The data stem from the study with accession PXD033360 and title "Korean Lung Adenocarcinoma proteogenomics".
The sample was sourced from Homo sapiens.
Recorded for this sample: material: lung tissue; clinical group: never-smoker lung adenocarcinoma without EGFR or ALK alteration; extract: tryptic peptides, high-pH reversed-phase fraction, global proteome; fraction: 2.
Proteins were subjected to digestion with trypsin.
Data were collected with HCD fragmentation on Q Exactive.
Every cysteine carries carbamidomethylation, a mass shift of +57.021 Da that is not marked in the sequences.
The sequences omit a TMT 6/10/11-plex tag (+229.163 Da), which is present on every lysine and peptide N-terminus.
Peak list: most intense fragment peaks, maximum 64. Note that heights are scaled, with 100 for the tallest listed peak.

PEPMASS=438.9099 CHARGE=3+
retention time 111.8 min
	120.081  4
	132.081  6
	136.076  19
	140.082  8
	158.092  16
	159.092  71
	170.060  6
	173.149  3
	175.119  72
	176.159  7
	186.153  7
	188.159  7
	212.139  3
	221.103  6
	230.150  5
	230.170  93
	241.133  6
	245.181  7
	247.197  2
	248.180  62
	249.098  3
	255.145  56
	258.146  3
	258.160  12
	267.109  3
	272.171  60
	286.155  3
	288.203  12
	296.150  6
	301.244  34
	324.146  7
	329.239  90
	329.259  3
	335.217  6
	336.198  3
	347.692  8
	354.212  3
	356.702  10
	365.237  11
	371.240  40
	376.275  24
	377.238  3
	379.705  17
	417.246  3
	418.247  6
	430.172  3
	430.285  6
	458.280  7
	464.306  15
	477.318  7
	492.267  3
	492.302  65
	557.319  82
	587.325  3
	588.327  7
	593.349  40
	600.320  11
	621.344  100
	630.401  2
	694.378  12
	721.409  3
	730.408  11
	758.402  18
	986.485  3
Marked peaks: y(1) +R = 175.119; y(2) +P = 272.171; y(3) +V = 371.240; y(4) +W = 557.319; y(5) +H = 694.378; y(5)(2+) = 347.692; y(7) +YE = 986.485; b(1) +V = 329.239; b(2) +Y = 492.302; b(3) +E = 621.344; b(4) +H = 758.402; b(4)(2+) = 379.705; y(1)-NH3 = 158.092; y(2)-NH3 = 255.145; y(3)-NH3 = 354.212; a(1) = 301.244; a(2) = 464.306; a(3) = 593.349; a(4) = 730.408; int EH-H2O = 249.098; int WV-CO = 258.160; int EH = 267.109; int WV = 286.155; int HW-CO = 296.150; int HW = 324.146; int YEH = 430.172; imm(Y) = 136.076; imm(W) = 159.092; cleaved tag = 230.170
Candidate: VYEHWVPR
Confidence in the match: high
Mods: only the fixed ones; Chemical formula: C60[13C]4H92N15[15N]O14; Calculated mass: 1313.7083 Da; Precursor error: -0.4 ppm; Matched intensity: 78%; Bond coverage: 7 of 7; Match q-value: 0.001; Species: Homo sapiens; Residues the ladder does not order: none